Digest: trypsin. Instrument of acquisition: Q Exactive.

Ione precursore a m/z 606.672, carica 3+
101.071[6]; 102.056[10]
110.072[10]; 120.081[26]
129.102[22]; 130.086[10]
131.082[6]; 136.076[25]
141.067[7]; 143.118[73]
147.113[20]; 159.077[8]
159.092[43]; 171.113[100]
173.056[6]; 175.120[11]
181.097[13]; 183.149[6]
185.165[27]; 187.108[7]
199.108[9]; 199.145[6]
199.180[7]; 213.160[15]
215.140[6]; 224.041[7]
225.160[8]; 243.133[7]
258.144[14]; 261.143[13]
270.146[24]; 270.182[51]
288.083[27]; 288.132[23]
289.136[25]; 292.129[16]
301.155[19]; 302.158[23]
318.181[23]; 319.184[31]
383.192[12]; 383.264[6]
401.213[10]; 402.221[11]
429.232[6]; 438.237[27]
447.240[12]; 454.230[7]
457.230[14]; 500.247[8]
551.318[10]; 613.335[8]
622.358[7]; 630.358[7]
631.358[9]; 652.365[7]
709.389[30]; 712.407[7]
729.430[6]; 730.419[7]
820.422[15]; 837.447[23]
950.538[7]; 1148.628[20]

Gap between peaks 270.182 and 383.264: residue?
Taking the difference yields 113.082, in agreement with leucine or isoleucine (L/I), residue mass 113.084.

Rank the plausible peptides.
AVVLGTEPTIQSAIYQK
Chance of being right: 0.99

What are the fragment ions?
Imm-Q 101.071 | Imm-E 102.056 | y1-H2O 129.102 | y1-NH3 130.086 | internal-GT-CO 131.082 | Imm-Y 136.076 | internal-GT-H2O 141.067 | a2 143.118 | y1 147.113 | internal-GT 159.077 | b2 171.113 | internal-PT-H2O 181.097 | internal-VL-CO 185.165 | internal-PT 199.108 | internal-VV 199.145 | internal-VL 213.160 | internal-TI 215.140 | y2-NH3 258.144 | b3 270.182 | internal-YQ 292.129 | b4 383.264 | y3 438.237 | y4 551.318 | y5 622.358 | b7-H2O 652.365 | y6 709.389 | y7-NH3 820.422 | y7 837.447 | y8 950.538 | y10 1148.628

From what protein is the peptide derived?
Broad specificity amino-acid racemase RacX (racX, P32960), residues 118 to 134.

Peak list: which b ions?
b2, b3 and b4.